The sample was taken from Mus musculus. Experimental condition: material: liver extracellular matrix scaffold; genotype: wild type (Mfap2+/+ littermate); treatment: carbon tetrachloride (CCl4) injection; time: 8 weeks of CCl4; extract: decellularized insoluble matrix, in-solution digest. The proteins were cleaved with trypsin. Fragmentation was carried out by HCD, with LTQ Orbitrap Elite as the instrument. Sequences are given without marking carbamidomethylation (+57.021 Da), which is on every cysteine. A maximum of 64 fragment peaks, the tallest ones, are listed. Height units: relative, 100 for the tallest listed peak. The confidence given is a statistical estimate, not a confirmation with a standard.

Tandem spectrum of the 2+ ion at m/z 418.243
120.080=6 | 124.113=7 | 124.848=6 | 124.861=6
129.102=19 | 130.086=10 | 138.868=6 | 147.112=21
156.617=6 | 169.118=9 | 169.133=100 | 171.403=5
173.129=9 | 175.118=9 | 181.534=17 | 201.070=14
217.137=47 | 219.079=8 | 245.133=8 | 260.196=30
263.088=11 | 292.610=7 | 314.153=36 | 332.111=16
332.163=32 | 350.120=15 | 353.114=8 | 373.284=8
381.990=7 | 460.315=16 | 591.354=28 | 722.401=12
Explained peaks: y(1) +K 147.112; y(2) +L 260.196; y(3) +L 373.284; y(4) +S 460.315; y(5) +M 591.354; y(6) +M 722.401; b(2) +LM 245.133; y(1)-H2O 129.102; y(1)-NH3 130.086; a(2) 217.137; int MSL-H2O 314.153; int MMS-H2O 332.111; int MSL 332.163; int MMS 350.120
Peptide: LMMSLLK
Est. probability: 99%
Next best: -
PTMs: none
Monoisotopic mass: 834.4707 Da
Matched intensity: 55%
Source protein: Coiled-coil domain-containing protein 80 (Ccdc80, Q8R2G6)
Position in protein: 166-172
Protein's organism: Mus musculus
Neutral mass: 834.471 Da
Order not shown by the fragments: none